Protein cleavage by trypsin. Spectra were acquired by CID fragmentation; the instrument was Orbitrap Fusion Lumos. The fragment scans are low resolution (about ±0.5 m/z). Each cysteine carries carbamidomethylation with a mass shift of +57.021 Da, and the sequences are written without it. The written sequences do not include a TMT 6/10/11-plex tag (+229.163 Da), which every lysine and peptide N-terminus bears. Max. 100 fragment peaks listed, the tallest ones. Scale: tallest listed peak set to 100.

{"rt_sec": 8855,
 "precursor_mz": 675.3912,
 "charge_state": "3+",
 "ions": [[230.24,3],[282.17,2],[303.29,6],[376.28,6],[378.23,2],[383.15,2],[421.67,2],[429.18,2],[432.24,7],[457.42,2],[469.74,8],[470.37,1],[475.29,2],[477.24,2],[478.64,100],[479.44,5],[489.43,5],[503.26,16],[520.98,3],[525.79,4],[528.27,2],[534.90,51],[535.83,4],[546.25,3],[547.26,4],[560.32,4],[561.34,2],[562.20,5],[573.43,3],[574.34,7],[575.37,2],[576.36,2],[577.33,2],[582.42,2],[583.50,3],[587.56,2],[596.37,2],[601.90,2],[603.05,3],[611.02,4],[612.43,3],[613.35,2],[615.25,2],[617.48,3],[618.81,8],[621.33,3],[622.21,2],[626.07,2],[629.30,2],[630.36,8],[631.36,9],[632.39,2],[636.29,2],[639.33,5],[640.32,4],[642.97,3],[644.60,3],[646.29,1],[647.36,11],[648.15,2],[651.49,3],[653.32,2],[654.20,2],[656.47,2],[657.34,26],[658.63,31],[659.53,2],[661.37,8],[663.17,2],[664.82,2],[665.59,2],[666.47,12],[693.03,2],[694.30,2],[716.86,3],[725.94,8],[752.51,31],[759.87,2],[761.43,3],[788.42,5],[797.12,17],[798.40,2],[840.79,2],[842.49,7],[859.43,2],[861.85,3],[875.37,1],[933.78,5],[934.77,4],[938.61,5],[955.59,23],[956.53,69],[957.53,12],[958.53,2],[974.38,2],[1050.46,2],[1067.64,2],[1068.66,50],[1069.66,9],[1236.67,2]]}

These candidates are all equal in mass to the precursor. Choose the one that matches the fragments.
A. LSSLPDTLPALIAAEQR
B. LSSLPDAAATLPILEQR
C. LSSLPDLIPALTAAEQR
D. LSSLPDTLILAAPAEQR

C - LSSLPDLIPALTAAEQR.

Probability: 0.99
Fragment ions:
478.64 → y9^2+
956.53 → y9
534.90 → b8^2+
1068.66 → b8
752.51 → b13-H2O^2+
657.34 → y6-H2O
955.59 → b7
797.12 → b14^2+
503.26 → y4
957.53 → y9 13C
666.47 → b11-H2O^2+
618.81 → b10^2+
630.36 → b4
725.94 → b12^2+
432.24 → y3
842.49 → b6
574.34 → y5
303.29 → y2
489.43 → a3
788.42 → y7
612.43 → b4-H2O
761.43 → b13^2+
859.43 → y8
613.35 → b4-H2O 13C
575.37 → y5 13C